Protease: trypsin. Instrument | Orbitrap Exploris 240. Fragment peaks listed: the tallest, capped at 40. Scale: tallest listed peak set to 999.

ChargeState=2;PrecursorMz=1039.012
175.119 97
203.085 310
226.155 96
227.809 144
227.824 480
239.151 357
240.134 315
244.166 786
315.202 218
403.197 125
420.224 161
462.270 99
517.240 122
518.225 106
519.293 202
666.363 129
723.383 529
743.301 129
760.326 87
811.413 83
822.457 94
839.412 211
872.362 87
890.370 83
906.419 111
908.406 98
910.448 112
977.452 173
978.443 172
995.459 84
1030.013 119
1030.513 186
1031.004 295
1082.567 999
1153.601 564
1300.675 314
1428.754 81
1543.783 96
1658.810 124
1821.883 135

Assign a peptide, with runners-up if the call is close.
QKYDNQFAPYVGFGFAPK
Estimated confidence: near certain, 99%

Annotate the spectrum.
1082.57 (y(10)) | 244.17 (y(2)) | 1153.60 (y(11)) | 723.38 (y(7)) | 239.15 (b(2)-H2O) | 240.13 (b(2)-NH3) | 1300.68 (y(12)) | 315.20 (y(3)) | 519.29 (y(5)) | 1030.51 (precursor-H2O++ M+1) | 977.45 (b(8)-H2O) | 420.22 (b(3)) | 666.36 (y(6)) | 403.20 (b(3)-NH3) | 517.24 (b(4)-H2O) | 1030.01 (precursor-H2O++) | 906.42 (b(7)-H2O) | 518.23 (b(4)-NH3) | 462.27 (y(4)) | 226.16 (y(2)-H2O) | 822.46 (y(8)) | 760.33 (b(6)-NH3) | 995.46 (b(8))

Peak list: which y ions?
y2, y3, y4, y5, y6, y7, y8, y10, y11 and y12.

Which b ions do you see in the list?
b3 and b8.

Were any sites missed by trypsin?
The count is 1, after K2.